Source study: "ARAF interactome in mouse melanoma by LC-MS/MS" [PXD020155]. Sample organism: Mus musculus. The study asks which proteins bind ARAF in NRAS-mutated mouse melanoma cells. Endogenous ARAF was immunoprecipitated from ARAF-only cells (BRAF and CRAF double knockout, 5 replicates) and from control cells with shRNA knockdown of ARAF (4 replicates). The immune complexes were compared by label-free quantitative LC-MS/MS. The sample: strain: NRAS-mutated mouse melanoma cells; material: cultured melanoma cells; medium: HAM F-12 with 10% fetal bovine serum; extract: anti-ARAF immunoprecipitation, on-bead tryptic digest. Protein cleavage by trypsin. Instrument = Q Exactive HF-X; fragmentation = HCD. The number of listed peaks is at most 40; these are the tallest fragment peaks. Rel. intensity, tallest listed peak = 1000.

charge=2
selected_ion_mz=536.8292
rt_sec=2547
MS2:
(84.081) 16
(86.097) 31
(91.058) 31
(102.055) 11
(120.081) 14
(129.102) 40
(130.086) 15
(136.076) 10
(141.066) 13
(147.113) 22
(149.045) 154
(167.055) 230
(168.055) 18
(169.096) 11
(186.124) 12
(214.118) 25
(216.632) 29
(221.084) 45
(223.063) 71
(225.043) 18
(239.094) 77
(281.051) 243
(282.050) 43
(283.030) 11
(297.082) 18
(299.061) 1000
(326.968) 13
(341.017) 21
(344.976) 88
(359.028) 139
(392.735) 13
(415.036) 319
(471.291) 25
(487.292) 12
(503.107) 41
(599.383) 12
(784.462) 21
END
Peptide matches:
1) VNFLKPNLK | 0.90
Calculated monoisotopic mass: 1071.6441 Da
Error: -0.2 ppm
Explained intensity: 8%
Bonds covered: 5 of 8
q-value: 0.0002
Protein: Phosphatidylinositide phosphatase SAC2 (Inpp5f, Q8CDA1)
Protein positions: 813-821
Taxon: Mus musculus
Precursor neutral mass: 1071.644 Da
Order taken from the database: F3-L4, P6-L8
Fragment annotation: 84.081 [imm K-NH3]; 86.097 [imm L/I]; 120.081 [imm F]; 129.102 [y1-H2O]; 130.086 [y1-NH3]; 147.113 [y1]; 186.124 [a2]; 214.118 [b2]; 471.291 [y4]; 487.292 [y8++]; 599.383 [y5]